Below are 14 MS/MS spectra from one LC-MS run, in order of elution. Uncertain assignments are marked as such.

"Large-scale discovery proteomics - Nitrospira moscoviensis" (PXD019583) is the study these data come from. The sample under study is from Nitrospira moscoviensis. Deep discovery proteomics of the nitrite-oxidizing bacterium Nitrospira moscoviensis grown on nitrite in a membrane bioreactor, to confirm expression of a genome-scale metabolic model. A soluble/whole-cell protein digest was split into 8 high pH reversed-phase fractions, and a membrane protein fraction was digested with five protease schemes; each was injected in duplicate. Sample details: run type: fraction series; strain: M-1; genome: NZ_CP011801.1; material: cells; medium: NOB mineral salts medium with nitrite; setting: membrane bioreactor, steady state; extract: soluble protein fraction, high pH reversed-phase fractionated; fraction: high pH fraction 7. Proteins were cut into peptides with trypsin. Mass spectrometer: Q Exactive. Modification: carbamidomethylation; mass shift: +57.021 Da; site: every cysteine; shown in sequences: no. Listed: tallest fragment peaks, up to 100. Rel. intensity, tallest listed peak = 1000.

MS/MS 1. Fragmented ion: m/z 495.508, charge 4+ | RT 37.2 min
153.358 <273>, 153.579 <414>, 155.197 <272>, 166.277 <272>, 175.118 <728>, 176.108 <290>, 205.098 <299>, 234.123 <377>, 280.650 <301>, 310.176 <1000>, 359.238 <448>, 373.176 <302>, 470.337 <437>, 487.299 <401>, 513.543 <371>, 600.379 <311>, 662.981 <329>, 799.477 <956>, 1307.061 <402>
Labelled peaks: 175.118 [y1], 359.238 [y3], 487.299 [y4], 600.379 [y5], 799.477 [y8]
Match: LNFSHGTQASHGAAIQAIR, probability 0.90
Share of listed intensity explained: 35%
Source protein: Pyruvate kinase (pyk, A0A0K2GJ54)
Protein positions: 47-65

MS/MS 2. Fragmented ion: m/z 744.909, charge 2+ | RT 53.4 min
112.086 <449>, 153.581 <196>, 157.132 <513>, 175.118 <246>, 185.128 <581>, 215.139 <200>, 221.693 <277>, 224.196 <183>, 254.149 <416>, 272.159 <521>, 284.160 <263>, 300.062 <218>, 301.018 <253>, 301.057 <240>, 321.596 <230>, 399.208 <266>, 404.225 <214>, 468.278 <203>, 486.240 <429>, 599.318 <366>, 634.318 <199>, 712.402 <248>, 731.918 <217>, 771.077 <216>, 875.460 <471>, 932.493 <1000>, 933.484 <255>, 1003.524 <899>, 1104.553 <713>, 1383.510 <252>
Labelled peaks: 175.118 [y1], 399.208 [y3], 486.240 [y4], 599.318 [y5], 712.402 [y6], 875.460 [y7], 932.493 [y8], 1003.524 [y9], 185.128 [b2], 272.159 [b3], 254.149 [b3-18], 468.278 [b5-18], 157.132 [a2], 215.139 [int LT], 112.086 [immonium R-17]
Match: IASLTAGYLISSHR, probability 0.99
Share of listed intensity explained: 63%
Source protein: Nicotinate-nucleotide--dimethylbenzimidazole phosphoribosyltransferase (cobT, A0A0K2GBR3)
Protein positions: 278-291

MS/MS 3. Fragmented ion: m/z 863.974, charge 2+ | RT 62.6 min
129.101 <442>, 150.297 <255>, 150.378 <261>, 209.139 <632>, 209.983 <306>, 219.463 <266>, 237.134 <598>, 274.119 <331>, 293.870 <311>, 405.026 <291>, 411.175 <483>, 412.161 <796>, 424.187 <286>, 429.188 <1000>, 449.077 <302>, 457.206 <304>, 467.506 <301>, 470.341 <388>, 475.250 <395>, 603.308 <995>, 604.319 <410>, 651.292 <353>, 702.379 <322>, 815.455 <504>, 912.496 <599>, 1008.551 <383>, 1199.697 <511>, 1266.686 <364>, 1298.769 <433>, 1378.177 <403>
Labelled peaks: 475.250 [y4], 603.308 [y6], 702.379 [y7], 815.455 [y8], 1199.697 [y12], 1298.769 [y13], 429.188 [b3], 912.496 [b8], 129.101 [y1-18], 274.119 [b2-18], 411.175 [b3-18], 412.161 [b3-17], 1008.551 [b9-17], 209.139 [int HV-28], 237.134 [int HV]
Match: QYHVGTLILVGADNVK, probability 0.90
Share of listed intensity explained: 64%
Source protein: Plastocyanin-like domain-containing protein (NITMOv2_3660, A0A0K2GHG0)
Protein positions: 880-895

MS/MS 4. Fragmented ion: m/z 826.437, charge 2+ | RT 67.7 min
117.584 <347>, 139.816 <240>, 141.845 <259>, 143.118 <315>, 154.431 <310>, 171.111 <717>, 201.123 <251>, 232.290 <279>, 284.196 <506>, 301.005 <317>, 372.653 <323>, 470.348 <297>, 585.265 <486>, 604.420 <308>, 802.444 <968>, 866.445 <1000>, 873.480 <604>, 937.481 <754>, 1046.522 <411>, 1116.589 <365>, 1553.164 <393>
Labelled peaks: 585.265 [y5], 866.445 [y8], 937.481 [y9], 171.111 [b2], 284.196 [b3], 802.444 [y8-64], 873.480 [y9-64], 143.118 [a2]
Match: VAISTSGVAPALSGFM(ox)K, probability 0.90
Share of listed intensity explained: 57%
Source protein: precorrin-2 dehydrogenase (NITMOv2_1745, A0A0K2GB39)
Protein positions: 128-144

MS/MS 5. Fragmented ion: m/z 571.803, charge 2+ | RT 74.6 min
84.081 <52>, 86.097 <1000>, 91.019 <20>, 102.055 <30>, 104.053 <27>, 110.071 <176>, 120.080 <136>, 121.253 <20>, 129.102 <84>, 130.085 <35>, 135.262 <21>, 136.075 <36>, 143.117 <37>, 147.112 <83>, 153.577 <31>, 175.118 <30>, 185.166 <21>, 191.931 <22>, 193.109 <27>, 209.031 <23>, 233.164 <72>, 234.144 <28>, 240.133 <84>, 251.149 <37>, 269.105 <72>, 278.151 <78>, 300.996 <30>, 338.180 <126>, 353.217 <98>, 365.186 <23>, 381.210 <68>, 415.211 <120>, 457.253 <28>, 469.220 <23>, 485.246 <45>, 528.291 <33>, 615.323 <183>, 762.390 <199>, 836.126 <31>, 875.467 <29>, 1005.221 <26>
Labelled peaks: 147.112 [y1], 278.151 [y2], 415.211 [y3], 762.390 [y6], 875.467 [y7], 381.210 [b4], 528.291 [b5], 615.323 [b6], 129.102 [y1-18], 130.085 [y1-17], 240.133 [a3], 353.217 [a4], 251.149 [int LH], 269.105 [int HM], 338.180 [int SLH], 469.220 [int SLHM], 485.246 [int FSLH], 84.081 [immonium K-17], 86.097 [immonium L/I], 104.053 [immonium M], 110.071 [immonium H], 120.080 [immonium F]
Match: (pyro)-QGVLFSLHMK, probability 0.99
Share of listed intensity explained: 83%
Source protein: Isocitrate dehydrogenase [NADP] (idh, A0A0K2G8E9)
Protein positions: 247-256

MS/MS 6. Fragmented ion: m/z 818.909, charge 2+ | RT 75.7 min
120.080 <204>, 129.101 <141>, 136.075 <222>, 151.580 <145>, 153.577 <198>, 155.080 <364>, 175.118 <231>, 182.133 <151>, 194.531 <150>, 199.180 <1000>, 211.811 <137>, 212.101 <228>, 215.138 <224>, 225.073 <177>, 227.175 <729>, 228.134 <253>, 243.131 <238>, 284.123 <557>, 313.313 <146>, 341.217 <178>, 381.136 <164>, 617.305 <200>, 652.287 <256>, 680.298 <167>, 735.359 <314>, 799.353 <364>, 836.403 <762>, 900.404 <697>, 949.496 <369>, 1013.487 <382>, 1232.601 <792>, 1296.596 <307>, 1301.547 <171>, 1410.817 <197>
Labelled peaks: 175.118 [y1], 652.287 [y5], 799.353 [y6], 900.404 [y7], 1013.487 [y8], 1296.596 [y11], 227.175 [b2], 341.217 [b3], 735.359 [y6-64], 836.403 [y7-64], 1232.601 [y11-64], 199.180 [a2], 155.080 [int PG], 212.101 [int NP], 215.138 [int IT], 228.134 [int LN], 243.131 [int EI], 284.123 [int PGE], 120.080 [immonium F]
Match: LLNPGEITFCVM(ox)AR, probability 0.99
Share of listed intensity explained: 75%
Source protein: Pyruvoyl-dependent arginine decarboxylase AaxB (pdaD, A0A0K2GIA2)
Protein positions: 58-71

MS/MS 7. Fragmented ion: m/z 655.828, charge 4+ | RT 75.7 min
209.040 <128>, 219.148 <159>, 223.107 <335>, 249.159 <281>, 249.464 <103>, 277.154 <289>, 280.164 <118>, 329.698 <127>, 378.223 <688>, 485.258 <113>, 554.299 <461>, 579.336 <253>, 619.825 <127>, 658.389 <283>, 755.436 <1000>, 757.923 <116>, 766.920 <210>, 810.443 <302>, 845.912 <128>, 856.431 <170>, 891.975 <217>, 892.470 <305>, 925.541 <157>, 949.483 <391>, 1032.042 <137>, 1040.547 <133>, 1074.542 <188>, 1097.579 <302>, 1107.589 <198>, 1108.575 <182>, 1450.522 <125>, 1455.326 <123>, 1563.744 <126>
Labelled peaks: 579.336 [y5], 766.920 [y13(2+)], 810.443 [y14(2+)], 891.975 [y15(2+)], 949.483 [y16(2+)], 1074.542 [y18(2+)], 757.923 [y13-18(2+)], 892.470 [y15(2+) iso1]
Match: EPVFSYDYSIQRPTWATPHGLR, probability 0.90
Share of listed intensity explained: 25%
Source protein: Uncharacterized protein (NITMOv2_1108, A0A0K2G9K5)
Protein positions: 22-43
Probably co-isolated: SYGIHVAQLAGLPPSVISR/3 at m/z 655.70, with 658.389 [y6], 856.431 [b8], 925.541 [y9], 1040.547 [b10], 1097.579 [b11]

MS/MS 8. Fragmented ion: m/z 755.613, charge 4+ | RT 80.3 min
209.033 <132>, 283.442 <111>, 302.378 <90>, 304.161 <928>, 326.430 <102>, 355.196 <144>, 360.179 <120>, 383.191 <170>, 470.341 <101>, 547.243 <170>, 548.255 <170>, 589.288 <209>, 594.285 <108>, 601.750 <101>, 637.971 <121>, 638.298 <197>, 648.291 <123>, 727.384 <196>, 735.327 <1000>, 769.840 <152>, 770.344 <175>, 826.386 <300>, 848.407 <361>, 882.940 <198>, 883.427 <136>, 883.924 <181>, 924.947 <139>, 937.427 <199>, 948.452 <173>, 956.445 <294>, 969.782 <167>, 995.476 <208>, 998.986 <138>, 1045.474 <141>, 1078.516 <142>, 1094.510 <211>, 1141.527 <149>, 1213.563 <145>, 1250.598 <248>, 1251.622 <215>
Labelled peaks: 304.161 [y2], 547.243 [y4], 648.291 [y5], 735.327 [y6], 848.407 [y7], 995.476 [y8], 1094.510 [y18(2+)], 826.386 [b15(2+)], 882.940 [b16(2+)], 1078.516 [y9-64], 383.191 [int PGVE]
Match: LPGVEQAHSCFGRPDIIM(ox)FISTQDER, probability 0.90
Share of listed intensity explained: 46%
Source protein: Putative Regulator protein, AsnC family (NITMOv2_2239, A0A0K2GCH1)
Protein positions: 26-51

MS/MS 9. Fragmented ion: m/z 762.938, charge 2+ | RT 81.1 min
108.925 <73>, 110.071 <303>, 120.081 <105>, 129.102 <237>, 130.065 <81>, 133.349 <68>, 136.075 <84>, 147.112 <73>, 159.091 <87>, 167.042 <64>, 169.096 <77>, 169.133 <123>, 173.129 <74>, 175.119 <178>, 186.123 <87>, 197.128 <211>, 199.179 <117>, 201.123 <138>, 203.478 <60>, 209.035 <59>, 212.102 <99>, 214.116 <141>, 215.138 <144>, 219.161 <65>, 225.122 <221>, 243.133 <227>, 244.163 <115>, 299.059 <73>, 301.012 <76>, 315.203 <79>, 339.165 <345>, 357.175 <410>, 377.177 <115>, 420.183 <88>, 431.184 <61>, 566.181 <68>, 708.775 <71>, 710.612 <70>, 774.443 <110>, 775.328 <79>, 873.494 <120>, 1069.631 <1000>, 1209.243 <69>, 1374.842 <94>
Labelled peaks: 175.119 [y1], 774.443 [y7], 1069.631 [y10], 243.133 [b2], 357.175 [b3], 225.122 [b2-18], 339.165 [b3-18], 215.138 [a2], 169.133 [int VP-28], 173.129 [int LS-28], 186.123 [int NV-28], 197.128 [int VP], 201.123 [int LS], 214.116 [int NV]
Match: ELNVPVVALSQLSR, probability 0.90
Share of listed intensity explained: 55%
Source protein: Replicative DNA helicase (dnaC, A0A0K2GGT0)
Protein positions: 372-385

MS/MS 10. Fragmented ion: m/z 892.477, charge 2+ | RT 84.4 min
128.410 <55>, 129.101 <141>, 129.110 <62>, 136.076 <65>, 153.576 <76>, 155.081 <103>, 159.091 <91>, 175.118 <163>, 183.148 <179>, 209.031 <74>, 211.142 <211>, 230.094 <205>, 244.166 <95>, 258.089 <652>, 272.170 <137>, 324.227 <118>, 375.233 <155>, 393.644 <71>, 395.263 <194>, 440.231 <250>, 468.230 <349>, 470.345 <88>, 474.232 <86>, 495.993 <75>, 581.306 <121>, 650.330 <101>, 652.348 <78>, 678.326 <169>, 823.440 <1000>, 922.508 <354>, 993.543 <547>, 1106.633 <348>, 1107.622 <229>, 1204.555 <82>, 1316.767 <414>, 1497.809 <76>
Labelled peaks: 175.118 [y1], 375.233 [y3], 823.440 [y7], 922.508 [y8], 993.543 [y9], 1106.633 [y10], 1316.767 [y12], 678.326 [b6], 650.330 [a6], 183.148 [int PL-28], 211.142 [int PL], 230.094 [int PC-28], 258.089 [int PC], 324.227 [int PLL], 395.263 [int PLLA], 581.306 [int PCPLL], 652.348 [int PCPLLA]
Match: (pyro)-QVPCPLLAVPVHDSLR, probability 0.90
Share of listed intensity explained: 69%
Source protein: Putative Universal stress protein (NITMOv2_2991, A0A0K2GEL7)
Protein positions: 273-288

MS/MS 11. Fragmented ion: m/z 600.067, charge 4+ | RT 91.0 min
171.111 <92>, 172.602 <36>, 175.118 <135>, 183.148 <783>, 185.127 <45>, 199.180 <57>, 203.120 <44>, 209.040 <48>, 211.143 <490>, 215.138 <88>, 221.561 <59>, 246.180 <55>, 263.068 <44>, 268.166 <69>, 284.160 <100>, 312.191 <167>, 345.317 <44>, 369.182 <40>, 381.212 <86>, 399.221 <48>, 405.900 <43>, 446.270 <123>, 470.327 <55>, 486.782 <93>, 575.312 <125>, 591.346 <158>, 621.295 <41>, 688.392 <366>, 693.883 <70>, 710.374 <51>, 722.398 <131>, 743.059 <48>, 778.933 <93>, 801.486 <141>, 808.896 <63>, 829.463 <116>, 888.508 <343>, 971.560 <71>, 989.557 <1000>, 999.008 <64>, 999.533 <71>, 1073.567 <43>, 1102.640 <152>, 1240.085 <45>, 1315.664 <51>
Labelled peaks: 175.118 [y1], 486.782 [y8(2+)], 693.883 [y12(2+)], 722.398 [y13(2+)], 778.933 [y14(2+)], 829.463 [y15(2+)], 999.008 [y18(2+)], 743.059 [y20(3+)], 171.111 [b2]
Match: GIVMSDHTLGSIVDQSIAELRR, probability 0.90
Share of listed intensity explained: 14%
Source protein: Putative helicase (NITMOv2_3787, A0A0K2GGT4)
Protein positions: 254-275

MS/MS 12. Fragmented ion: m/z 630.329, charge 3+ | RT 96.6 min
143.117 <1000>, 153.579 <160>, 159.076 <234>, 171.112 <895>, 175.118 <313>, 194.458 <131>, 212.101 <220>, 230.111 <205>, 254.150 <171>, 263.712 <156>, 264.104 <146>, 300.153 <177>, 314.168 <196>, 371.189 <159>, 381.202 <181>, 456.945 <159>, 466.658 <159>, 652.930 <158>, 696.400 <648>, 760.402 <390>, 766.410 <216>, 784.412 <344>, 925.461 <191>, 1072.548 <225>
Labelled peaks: 175.118 [y1], 760.402 [y6], 171.112 [b2], 300.153 [b3], 371.189 [b4], 696.400 [y6-64], 925.461 [y8-64], 143.117 [a2], 314.168 [int EAL]
Match: AVEALVGLFNDPIM(ox)EVR, probability 0.90
Share of listed intensity explained: 58%
Source protein: HEAT repeat domain-containing protein (NITMOv2_4500, A0A0K2GJ22)
Protein positions: 66-82

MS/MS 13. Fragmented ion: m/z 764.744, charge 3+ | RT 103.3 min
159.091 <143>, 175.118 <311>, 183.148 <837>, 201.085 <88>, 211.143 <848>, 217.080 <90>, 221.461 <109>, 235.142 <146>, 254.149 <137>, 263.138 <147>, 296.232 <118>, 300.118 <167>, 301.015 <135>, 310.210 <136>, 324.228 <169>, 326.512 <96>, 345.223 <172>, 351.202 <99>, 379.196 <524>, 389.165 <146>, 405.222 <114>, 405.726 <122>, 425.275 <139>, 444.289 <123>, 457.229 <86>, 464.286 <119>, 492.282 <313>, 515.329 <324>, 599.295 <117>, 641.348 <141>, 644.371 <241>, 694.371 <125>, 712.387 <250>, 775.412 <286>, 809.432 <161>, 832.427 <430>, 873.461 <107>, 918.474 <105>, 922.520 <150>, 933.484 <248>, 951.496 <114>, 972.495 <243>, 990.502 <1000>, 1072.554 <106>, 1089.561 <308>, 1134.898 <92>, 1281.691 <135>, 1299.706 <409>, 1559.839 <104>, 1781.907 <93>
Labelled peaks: 175.118 [y1], 345.223 [y3], 444.289 [y4], 515.329 [y5], 644.371 [y6], 775.412 [y7], 832.427 [y8], 933.484 [y9], 990.502 [y10], 1089.561 [y11], 1299.706 [y13], 379.196 [b4], 492.282 [b5], 972.495 [y10-18], 1281.691 [y13-18], 641.348 [y13-18(2+)], 1072.554 [b11-18], 254.149 [a3], 351.202 [a4], 464.286 [a5], 183.148 [int PL-28], 201.085 [int EA], 211.143 [int PL], 217.080 [int SE], 310.210 [int VPL], 324.228 [int PLI], 389.165 [int TSEA], 425.275 [int PLIT]
Match: (pyro)-QAVPLITSEAPLVGTGMEAVVAR, probability 0.99
Share of listed intensity explained: 74%
Source protein: DNA-directed RNA polymerase subunit beta (rpoB, A0A0K2GAJ6)
Protein positions: 695-717

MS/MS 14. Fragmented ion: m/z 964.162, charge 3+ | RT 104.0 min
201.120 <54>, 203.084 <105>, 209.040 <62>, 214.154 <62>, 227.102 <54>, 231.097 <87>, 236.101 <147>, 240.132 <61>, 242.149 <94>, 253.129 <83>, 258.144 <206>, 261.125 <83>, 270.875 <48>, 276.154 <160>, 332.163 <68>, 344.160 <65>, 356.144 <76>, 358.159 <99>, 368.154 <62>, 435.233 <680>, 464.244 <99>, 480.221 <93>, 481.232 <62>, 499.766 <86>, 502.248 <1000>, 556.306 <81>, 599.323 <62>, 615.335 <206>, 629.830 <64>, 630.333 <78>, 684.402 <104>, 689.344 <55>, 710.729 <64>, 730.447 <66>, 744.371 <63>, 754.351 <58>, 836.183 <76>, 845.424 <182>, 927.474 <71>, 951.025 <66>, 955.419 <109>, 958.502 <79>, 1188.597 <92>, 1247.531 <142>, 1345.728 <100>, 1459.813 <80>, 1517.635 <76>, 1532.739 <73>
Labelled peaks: 276.154 [y2], 502.248 [y4], 615.335 [y5], 744.371 [y6], 845.424 [y7], 958.502 [y8], 1188.597 [y10], 599.323 [b6], 927.474 [b10], 258.144 [y2-18], 242.149 [int VAA], 332.163 [int ALM(ox)], 356.144 [int PEE]
Match: TALQNAASVAALM(ox)LTTEVMITEIPEEK, probability 0.80 or TALQNAASVAALMLTTEVM(ox)ITEIPEEK, probability 0.10
Same sequence; the site is what is uncertain.
Source protein: Chaperonin GroEL (groEL, A0A0K2G9S5)
Protein positions: 501-527